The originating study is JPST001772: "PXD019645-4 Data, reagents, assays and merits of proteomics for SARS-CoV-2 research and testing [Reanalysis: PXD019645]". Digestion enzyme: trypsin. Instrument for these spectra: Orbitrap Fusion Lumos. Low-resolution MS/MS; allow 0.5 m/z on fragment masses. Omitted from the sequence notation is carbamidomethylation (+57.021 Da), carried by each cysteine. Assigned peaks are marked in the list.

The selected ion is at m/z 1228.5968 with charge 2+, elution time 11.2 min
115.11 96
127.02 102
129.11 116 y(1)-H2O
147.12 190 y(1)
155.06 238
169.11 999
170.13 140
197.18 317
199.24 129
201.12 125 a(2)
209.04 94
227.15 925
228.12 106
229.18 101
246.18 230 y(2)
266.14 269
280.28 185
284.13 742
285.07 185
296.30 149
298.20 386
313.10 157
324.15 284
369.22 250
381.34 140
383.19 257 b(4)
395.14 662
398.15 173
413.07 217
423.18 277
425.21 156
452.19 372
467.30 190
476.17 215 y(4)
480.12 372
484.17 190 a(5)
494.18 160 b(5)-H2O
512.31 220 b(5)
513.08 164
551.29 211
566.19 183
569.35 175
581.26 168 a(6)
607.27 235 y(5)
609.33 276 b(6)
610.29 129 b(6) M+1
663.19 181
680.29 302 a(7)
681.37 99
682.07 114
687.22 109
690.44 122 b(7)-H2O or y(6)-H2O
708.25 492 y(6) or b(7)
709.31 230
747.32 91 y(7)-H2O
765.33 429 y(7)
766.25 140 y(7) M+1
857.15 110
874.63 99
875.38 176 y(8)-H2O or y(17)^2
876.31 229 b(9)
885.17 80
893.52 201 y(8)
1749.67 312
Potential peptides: {"VEGPEPVPAEASLSAEQGTMTEVK": 0.99}
Mods: none; Monoisotopic mass: 2455.1788 Da; Precursor mass error: +0.1 ppm; Share of listed intensity explained: 31%; Bonds covered: 10 of 23; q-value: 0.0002